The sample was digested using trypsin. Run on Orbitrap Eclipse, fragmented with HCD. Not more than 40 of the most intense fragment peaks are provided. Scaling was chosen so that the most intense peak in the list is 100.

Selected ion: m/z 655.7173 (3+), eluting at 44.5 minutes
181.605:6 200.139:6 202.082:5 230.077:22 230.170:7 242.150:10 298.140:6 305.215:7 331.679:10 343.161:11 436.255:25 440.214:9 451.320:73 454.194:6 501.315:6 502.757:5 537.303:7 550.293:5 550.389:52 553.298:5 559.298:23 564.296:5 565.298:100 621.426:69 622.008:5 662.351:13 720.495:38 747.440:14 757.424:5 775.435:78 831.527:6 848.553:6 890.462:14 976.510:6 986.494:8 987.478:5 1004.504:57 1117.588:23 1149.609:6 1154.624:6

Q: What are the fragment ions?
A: 202.082 int N(+0.98)N-CO | 230.077 int N(+0.98)N | 242.150 int LQ | 305.215 intact tag | 343.161 int LN(+0.98)N | 436.255 b1 | 440.214 int PLN(+0.98)N | 451.320 y1 | 537.303 a2 | 550.389 y2 | 553.298 int PLN(+0.98)NL | 565.298 b2 | 621.426 y3 | 662.351 b3 | 720.495 y4 | 747.440 a4 | 757.424 b4-H2O | 775.435 b4 | 831.527 y5-NH3 | 848.553 y5 | 890.462 b5 | 976.510 a6 | 986.494 b6-H2O | 987.478 b6-NH3 | 1004.504 b6 | 1117.588 b7

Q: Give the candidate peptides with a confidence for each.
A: (+304.21)-MEPLN(+0.98)NLQVAVK(+304.21)
Est. probability: 0.98

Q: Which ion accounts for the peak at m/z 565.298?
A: m/z: 565.298 | Ion: b2 | Description: the first 2 residues (ME), charge 1+

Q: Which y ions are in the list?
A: y1, y2, y3, y4 and y5.

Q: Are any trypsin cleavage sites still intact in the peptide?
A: Count: 0.